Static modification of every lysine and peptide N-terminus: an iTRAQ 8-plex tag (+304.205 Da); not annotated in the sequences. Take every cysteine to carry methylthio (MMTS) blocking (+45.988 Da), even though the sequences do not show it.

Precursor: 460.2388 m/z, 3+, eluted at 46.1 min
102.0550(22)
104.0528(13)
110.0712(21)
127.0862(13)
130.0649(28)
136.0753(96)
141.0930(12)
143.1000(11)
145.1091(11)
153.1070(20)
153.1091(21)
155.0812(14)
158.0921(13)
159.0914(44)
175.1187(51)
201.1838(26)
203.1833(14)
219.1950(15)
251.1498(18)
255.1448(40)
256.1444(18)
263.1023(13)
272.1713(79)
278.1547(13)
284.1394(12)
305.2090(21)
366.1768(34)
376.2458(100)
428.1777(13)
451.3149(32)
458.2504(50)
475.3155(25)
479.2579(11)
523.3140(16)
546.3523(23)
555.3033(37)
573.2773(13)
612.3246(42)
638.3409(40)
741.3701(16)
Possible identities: {"AFDEGPWPR": "very high, 99%"}
Mods: only the fixed ones
Precursor mass error: -2.8 ppm
Cleavages seen: 8 of 8
Identified fragments: 102.0550 imm. E, 127.0862 int(GP-28), 155.0812 int(GP), 158.0921 y_1-17, 159.0914 imm. W, 175.1187 y_1, 255.1448 y_2-17, 256.1444 int(PW-28), 263.1023 int(FD), 272.1713 y_2, 278.1547 y_4^2+, 284.1394 int(PW), 376.2458 b_1, 458.2504 y_3, 523.3140 b_2, 555.3033 y_4, 612.3246 y_5, 638.3409 b_3, 741.3701 y_6

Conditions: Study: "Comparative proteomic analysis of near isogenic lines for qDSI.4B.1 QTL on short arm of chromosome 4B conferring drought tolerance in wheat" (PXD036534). Species sampled: Triticum aestivum. Near-isogenic wheat lines differing at the drought tolerance QTL qDSI.4B.1 on chromosome 4BS (tolerant versus susceptible isolines) were grown under well-watered or drought stress conditions, and flag leaves were sampled 7 days after anthesis. Leaf proteomes were compared by iTRAQ 8-plex labelling to find proteins behind the tolerance, with three biological replicates. Conditions of this sample: strain: near-isogenic line pair qDSI.4B.1-8; material: flag leaf; time: 7 days after anthesis; fraction: 8. For digestion, trypsin was used. MS used: Q Exactive HF.